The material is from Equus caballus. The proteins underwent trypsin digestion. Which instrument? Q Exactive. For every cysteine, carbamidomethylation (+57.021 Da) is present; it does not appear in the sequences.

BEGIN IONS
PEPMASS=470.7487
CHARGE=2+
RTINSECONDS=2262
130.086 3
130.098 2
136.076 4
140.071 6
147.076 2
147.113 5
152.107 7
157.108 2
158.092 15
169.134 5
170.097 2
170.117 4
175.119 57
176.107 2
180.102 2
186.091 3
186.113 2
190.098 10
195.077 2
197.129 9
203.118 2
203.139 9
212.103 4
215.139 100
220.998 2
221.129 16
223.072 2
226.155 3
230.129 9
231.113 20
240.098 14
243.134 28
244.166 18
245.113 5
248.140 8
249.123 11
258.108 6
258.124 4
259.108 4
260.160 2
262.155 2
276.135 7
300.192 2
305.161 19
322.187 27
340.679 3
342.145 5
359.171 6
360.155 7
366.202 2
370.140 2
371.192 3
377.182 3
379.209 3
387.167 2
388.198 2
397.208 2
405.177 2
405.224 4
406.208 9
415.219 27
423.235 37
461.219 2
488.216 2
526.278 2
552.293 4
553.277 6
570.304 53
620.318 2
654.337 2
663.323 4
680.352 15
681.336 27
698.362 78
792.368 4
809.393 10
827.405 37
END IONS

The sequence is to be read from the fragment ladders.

The 2+ precursor ion, m/z 470.7487, has neutral mass 939.483 Da.

In the y series, reading runs from the C-terminus and begins at water plus a proton (19.018):
y1 175.119: +156.101 = R
y2 322.187: +147.068 = F
y3 423.235: +101.048 = T
y4 570.304: +147.069 = F
y5 698.362: +128.058 = Q
y6 827.405: +129.043 = E
Final y -> MH+: 113.09 = L/I

The b ions, taken from the N-terminus, build up from a proton (1.007):
b2 243.134: +242.127 = a gap (could be E + L/I, or K + N, in either order)
b3 371.192: +128.058 = Q

With a calculated mass of 939.481 Da, LEQFTFR is the matched peptide. Note that the steps do not separate L from I.

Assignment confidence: high
Peak identities:
| m/z | ion |
|---|---|
| 215.14 | a2 |
| 698.36 | y5 |
| 175.12 | y1 |
| 570.30 | y4 |
| 423.24 | y3 |
| 827.41 | y6 |
| 243.13 | b2 |
| 322.19 | y2 |
| 681.34 | y5-NH3 |
| 231.11 | int FT-H2O |
| 305.16 | y2-NH3 |
| 221.13 | int FT-CO |
| 158.09 | y1-NH3 |
| 680.35 | y5-H2O |
| 240.10 | int EQ-H2O |
| 249.12 | int FT |
| 809.39 | y6-H2O |
| 406.21 | y3-NH3 |
| 248.14 | int QF-CO |
| 276.14 | int QF |
| 258.11 | int EQ |
| 359.17 | int QFT-H2O |
| 553.28 | y4-NH3 |
| 552.29 | y4-H2O |
| 405.22 | y3-H2O |
| 340.68 | y5-H2O(2+) |
| 377.18 | int QFT |
| 371.19 | b3 |
| 157.11 | y1-H2O |
| 387.17 | int EQF-H2O |
| 405.18 | int EQF |